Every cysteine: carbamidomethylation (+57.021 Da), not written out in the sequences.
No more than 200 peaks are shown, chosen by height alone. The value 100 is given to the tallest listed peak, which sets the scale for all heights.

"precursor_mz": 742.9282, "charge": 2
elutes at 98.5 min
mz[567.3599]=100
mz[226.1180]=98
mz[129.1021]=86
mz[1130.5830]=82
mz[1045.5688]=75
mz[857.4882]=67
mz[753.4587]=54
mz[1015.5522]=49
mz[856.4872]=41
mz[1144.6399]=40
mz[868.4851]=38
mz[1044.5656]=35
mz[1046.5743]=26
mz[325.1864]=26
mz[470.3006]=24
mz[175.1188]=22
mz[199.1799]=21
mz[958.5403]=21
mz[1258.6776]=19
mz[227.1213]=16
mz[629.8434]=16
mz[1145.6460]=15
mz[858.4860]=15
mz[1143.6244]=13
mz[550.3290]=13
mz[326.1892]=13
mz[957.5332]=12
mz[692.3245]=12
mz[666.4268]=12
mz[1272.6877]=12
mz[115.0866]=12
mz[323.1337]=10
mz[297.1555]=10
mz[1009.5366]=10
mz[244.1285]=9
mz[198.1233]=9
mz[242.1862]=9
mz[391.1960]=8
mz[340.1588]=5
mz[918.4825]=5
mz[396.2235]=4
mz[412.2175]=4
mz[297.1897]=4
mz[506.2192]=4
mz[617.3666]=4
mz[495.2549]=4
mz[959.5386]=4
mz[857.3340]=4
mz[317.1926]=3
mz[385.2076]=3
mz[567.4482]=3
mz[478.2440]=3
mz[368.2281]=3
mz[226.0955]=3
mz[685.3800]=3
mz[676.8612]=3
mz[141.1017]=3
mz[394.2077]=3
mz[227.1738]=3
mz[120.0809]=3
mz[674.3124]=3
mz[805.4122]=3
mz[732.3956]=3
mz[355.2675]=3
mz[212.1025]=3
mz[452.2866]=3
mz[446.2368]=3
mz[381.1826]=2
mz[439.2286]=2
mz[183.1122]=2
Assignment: LLKDFDSVPPVVR
Match confidence: 99%
Calculated monoisotopic mass: 1483.8399 Da | Error: +1.3 ppm | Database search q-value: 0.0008 | Observed mass: 1483.842 Da | Peptide ends: one end was not made by the enzyme | Order taken from the database: P10-V12
Explained peaks: 567.3599 (y5+), 1130.5830 (y10+), 753.4587 (y7+), 1015.5522 (b9+), 868.4851 (y8+), 470.3006 (b4+), 175.1188 (y1+), 199.1799 (a2+), 1258.6776 (y11+), 629.8434 (y11++), 550.3290 (y5-NH3+), 666.4268 (y6+), 244.1285 (int KD), 242.1862 (int LK), 391.1960 (int KDF), 918.4825 (b8+), 617.3666 (b5+), 368.2281 (y7-H2O++), 227.1738 (b2+), 120.0809 (F immonium), 732.3956 (b6+), 355.2675 (b3+), 452.2866 (b4-H2O+)

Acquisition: The digestion used trypsin. Spectrometer: Q Exactive Plus.